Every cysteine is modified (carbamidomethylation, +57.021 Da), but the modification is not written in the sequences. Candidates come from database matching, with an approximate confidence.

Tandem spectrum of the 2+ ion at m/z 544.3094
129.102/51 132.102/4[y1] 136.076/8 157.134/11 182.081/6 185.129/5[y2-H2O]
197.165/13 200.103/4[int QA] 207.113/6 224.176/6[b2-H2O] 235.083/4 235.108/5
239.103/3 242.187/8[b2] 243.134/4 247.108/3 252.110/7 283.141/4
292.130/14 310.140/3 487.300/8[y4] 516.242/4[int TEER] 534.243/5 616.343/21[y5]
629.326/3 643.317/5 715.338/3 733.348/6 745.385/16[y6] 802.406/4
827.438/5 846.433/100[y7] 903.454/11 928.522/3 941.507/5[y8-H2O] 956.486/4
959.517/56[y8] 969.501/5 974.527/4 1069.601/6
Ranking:
1) KLTEERQAL, 99%
Mass error: +0.8 ppm
Bond coverage: 6 of 8
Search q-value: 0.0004
Protein: Probable very-long-chain enoyl-CoA reductase art-1 (art-1, Q9N5Y2)
Location: 42-50
Observed mass: 1086.604 Da
Residues the ladder does not order: R6-A8

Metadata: The sample material stems from Caenorhabditis elegans. Recorded for this sample: strain: syp-4::ha(ie29); gfp::cosa-1(meIs8); genotype: HA-tagged SYP-4, GFP-tagged COSA-1; material: meiotic nuclei from germline; time: young adult (48 hours after L1); medium: peptone-enriched nematode growth medium with E. coli OP50; treatment: bait: anti-HA antibody (SYP-4::HA); extract: anti-HA immunoprecipitation, in-gel digestion. Enzyme used for proteolysis: chymotrypsin.